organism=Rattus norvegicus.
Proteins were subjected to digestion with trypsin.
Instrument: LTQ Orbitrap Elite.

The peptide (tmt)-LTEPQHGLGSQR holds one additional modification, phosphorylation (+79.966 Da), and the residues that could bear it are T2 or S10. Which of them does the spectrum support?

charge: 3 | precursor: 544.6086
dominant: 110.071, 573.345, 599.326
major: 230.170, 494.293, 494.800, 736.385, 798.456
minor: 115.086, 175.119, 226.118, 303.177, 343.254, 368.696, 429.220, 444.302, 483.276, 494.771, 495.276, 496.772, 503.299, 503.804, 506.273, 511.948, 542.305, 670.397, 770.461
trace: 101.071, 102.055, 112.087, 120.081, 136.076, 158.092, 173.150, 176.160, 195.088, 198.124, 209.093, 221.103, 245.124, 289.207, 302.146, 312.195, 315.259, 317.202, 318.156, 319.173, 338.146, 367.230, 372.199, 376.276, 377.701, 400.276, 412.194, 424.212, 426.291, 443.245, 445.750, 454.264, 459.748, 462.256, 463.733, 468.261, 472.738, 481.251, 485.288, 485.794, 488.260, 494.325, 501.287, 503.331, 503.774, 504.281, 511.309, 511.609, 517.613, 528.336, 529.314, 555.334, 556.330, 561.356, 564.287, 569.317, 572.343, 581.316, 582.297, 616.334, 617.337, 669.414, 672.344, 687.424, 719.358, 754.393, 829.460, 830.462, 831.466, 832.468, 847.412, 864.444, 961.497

The modified site is S10, giving (tmt)-LTEPQHGLGS(ph)QR. b2 at 444.302, b3 at 573.345 and b5 at 798.456 can be explained by S10 but not by T2.

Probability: 99%
Peak annotations:
* 101.07 = imm Q
* 102.06 = imm E
* 110.07 = imm H
* 112.09 = imm R-NH3
* 158.09 = y1-NH3
* 175.12 = y1
* 195.09 = HG internal
* 198.12 = PQ-CO internal
* 226.12 = PQ internal
* 230.17 = whole tag
* 303.18 = y2
* 315.26 = a1
* 343.25 = b1
* 368.70 = y7-H3PO4 2+
* 372.20 = y3-H3PO4
* 426.29 = b2-H2O
* 429.22 = y4-H3PO4
* 444.30 = b2
* 459.75 = b6-NH3 2+
* 468.26 = b6 2+
* 481.25 = y9-H3PO4 2+
* 488.26 = b7-NH3 2+
* 496.77 = b7 2+
* 511.95 = precursor-H3PO4 3+
* 542.31 = y5-H3PO4
* 555.33 = b3-H2O
* 573.35 = b3
* 599.33 = y6-H3PO4
* 616.33 = b10-H3PO4 2+
* 670.40 = b4
* 736.39 = y7-H3PO4
* 770.46 = a5
* 798.46 = b5
* 864.44 = y8-H3PO4
* 961.50 = y9-H3PO4